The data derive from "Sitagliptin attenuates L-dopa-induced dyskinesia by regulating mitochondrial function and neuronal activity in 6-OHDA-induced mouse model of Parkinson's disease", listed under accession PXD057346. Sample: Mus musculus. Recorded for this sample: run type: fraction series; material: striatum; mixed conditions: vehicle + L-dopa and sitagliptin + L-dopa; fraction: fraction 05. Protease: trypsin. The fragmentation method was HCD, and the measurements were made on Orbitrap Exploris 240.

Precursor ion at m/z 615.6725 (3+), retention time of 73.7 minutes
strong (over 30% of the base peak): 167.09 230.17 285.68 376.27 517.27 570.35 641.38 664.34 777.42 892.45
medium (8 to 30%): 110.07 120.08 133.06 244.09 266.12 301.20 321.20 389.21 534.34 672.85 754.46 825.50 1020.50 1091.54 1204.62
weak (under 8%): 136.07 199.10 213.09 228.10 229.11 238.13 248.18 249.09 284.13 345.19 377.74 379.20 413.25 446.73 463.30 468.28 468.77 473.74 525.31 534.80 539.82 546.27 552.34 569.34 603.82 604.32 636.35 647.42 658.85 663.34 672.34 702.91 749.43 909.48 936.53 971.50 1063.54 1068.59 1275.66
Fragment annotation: {"376.27": "y1", "570.35": "y2", "285.68": "y2^2", "641.38": "y3", "321.20": "y3^2", "754.46": "y4", "377.74": "y4^2", "825.50": "y5", "413.25": "y5^2", "1068.59": "y7", "534.80": "y7^2", "301.20": "b1", "517.27": "b3", "664.34": "b4", "777.42": "b5", "892.45": "b6", "1020.50": "b7", "1091.54": "b8", "1204.62": "b9", "1275.66": "b10", "552.34": "y2-H2O", "936.53": "y6-NH3", "468.77": "y6-NH3^2", "636.35": "a4", "749.43": "a5", "1063.54": "a8", "229.11": "int(ID)", "238.13": "int(AH(cam)-CO)", "244.09": "int(DQ)", "266.12": "int(AH(cam))", "379.20": "int(LAH(cam))", "110.07": "immonium H", "120.08": "immonium F", "230.17": "tag ion"}
First choice: (tmt)-ATDFIDQALAH(cam)K(tmt)
Confidence: good
Close rivals: none close
Modified residues: a TMT 6/10/11-plex tag on the N-terminus, carbamidomethylation on H11 and a TMT 6/10/11-plex tag on K12; Chemical formula: C77[13C]8H135N19[15N]2O24; Theoretical neutral mass: 1844.0198 Da; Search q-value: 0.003; Protein match: Dual specificity protein phosphatase 3 (Dusp3, Q9D7X3); Protein's organism: Mus musculus; Neutral mass: 1843.996 Da